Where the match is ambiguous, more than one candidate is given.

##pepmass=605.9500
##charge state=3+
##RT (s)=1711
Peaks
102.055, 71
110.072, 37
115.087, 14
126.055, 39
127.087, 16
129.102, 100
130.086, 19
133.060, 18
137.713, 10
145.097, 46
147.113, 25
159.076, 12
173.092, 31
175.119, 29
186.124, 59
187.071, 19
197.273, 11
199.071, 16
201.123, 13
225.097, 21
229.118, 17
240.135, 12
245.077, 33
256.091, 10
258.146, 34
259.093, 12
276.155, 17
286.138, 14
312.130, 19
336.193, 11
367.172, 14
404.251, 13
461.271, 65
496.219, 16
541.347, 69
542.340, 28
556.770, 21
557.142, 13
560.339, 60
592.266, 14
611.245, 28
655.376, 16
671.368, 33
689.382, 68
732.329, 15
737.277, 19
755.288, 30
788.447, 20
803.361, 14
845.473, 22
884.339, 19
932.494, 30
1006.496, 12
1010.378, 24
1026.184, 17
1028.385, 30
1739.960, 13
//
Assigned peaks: {"y1 +K": 147.113, "y2 +E": 276.155, "y3 +K": 404.251, "y4 +G": 461.271, "y5 +V": 560.339, "y6 +E": 689.382, "y7 +V": 788.447, "y8 +G": 845.473, "y9 +S": 932.494, "b4": 367.172, "b5 +E": 496.219, "b6 +D": 611.245, "b8 +SG": 755.288, "b9 +E": 884.339, "b11 +SG": 1028.385, "y1-H2O": 129.102, "y1-NH3": 130.086, "y2-H2O": 258.146, "y5-H2O": 542.340, "y6-H2O": 671.368, "y6-H2O^2": 336.193, "b8-H2O": 737.277, "b11-H2O": 1010.378, "a2": 115.087, "internal-AS": 159.076, "internal-GK": 186.124, "internal-GE": 187.071, "internal-VE-CO": 201.123, "internal-SH": 225.097, "internal-VE": 229.118, "internal-ED": 245.077, "internal-GVE": 286.138, "imm. E": 102.055, "imm. H": 110.072}
Plausible peptides:
1. AASHEDSGESGVEVGKEK [99%]
Modified residues: none
Theoretical neutral mass: 1814.8282 Da
Precursor error: -0.0 ppm
Matched intensity: 68%
Backbone bonds with an ion: 13 of 17
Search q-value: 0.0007
Measured neutral mass: 1814.828 Da
Order not shown by the fragments: A1-H4, S7-G8

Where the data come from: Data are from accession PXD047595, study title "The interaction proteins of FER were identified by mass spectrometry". The sample was sourced from Arabidopsis thaliana. Bead-bound IP proteins denatured in GdmCl, filter-aided (10 kDa) trypsin digestion, C18 StageTip desalting; nano-LC C18 90 min gradient on Q Exactive Plus, top-20 DDA HCD. Digest: trypsin. The instrument was Q Exactive Plus, and the fragmentation method was HCD.